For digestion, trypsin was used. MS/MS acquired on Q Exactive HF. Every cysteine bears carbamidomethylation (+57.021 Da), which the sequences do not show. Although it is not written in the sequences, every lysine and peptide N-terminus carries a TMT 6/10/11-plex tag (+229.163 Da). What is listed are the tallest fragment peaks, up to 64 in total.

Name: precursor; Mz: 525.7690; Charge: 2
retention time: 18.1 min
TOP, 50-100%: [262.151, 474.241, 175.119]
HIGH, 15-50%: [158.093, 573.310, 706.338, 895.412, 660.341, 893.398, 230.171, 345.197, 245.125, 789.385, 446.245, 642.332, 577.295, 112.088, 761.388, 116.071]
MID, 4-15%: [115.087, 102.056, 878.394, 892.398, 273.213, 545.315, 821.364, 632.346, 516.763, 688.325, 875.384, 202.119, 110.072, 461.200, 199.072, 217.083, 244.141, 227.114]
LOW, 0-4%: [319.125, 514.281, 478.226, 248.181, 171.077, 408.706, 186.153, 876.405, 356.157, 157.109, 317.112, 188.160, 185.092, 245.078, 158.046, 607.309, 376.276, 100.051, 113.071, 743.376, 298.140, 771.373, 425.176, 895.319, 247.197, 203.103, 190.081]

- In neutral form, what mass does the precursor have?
  The m/z less the proton mass (1.00728), all multiplied by 2, is 1049.523 Da.

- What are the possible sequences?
  DEVSESR [very strong]

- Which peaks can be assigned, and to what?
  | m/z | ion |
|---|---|
| 262.15 | y2 |
| 474.24 | b2 |
| 175.12 | y1 |
| 158.09 | y1-NH3 |
| 573.31 | b3 |
| 706.34 | y6 |
| 660.34 | b4 |
| 230.17 | tag ion |
| 345.20 | b1 |
| 245.13 | y2-NH3 |
| 789.39 | b5 |
| 446.25 | a2 |
| 642.33 | b4-H2O |
| 577.30 | y5 |
| 112.09 | immonium R-NH3 |
| 761.39 | a5 |
| 102.06 | immonium E |
| 545.32 | a3 |
| 632.35 | a4 |
| 516.76 | p-H2O++ |
| 688.33 | y6-H2O |
| 461.20 | y4-NH3 |
| 199.07 | int SE-H2O |
| 217.08 | int SE |
| 244.14 | y2-H2O |
| 478.23 | y4 |
| 157.11 | y1-H2O |
| 771.37 | b5-H2O |

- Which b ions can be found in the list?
  b1, b2, b3, b4 and b5.

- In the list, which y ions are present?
  y1, y2, y4, y5 and y6.

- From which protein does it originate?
  Neurofilament light polypeptide (Nefl, P08551), residues 304 to 310.

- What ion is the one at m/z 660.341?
  Peak at m/z 660.341, assigned b4: the first 4 residues (DEVS), charge 1+.